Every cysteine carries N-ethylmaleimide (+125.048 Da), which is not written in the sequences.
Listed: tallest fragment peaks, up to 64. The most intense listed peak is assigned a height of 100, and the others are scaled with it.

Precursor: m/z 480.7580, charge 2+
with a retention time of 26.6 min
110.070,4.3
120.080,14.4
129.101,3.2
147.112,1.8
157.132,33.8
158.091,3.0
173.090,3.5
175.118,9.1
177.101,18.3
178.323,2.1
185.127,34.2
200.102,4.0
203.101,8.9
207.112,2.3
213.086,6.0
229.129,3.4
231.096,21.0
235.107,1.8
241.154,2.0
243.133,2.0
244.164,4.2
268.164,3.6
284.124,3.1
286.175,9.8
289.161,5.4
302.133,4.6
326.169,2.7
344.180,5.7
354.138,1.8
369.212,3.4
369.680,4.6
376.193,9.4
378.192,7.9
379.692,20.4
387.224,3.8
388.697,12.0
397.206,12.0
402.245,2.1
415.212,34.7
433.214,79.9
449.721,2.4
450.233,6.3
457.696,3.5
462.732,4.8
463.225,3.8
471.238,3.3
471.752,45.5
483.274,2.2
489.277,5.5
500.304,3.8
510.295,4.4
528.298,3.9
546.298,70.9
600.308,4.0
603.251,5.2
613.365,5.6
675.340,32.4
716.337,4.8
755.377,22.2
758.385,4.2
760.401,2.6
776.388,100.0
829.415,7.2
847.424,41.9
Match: IATELGSGGR, secure, 99%
Modifications: none
Explained intensity: 75%
Bond coverage: 8 of 9
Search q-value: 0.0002
Precursor neutral mass: 959.501 Da
Fragment assignments:
157.132: a2
158.091: y1-NH3
173.090: AT internal
175.118: y1
185.127: b2
203.101: TE-CO internal
213.086: TE-H2O internal
231.096: TE internal
243.133: EL internal
268.164: b3-H2O
284.124: ATE-H2O internal
286.175: b3
289.161: y3
302.133: ATE internal
326.169: TEL-H2O internal
344.180: TEL internal
376.193: y4
379.692: y8-H2O^2
388.697: y8^2
397.206: b4-H2O
433.214: y5
471.752: precursor-H2O^2
500.304: a5
510.295: b5-H2O
528.298: b5
546.298: y6
675.340: y7
776.388: y8
829.415: y9-H2O
847.424: y9

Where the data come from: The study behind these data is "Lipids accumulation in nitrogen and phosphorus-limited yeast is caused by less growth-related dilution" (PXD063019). The study covers Yarrowia lipolytica and Rhodotorula toruloides. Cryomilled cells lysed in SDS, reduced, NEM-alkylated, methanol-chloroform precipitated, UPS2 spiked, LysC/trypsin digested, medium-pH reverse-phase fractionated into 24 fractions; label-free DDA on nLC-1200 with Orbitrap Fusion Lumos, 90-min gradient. Sample details: strain: IFO0880; material: cells; method: label-free data-dependent acquisition, Orbitrap Fusion Lumos. Cleaved with trypsin. Fragmentation was carried out by HCD.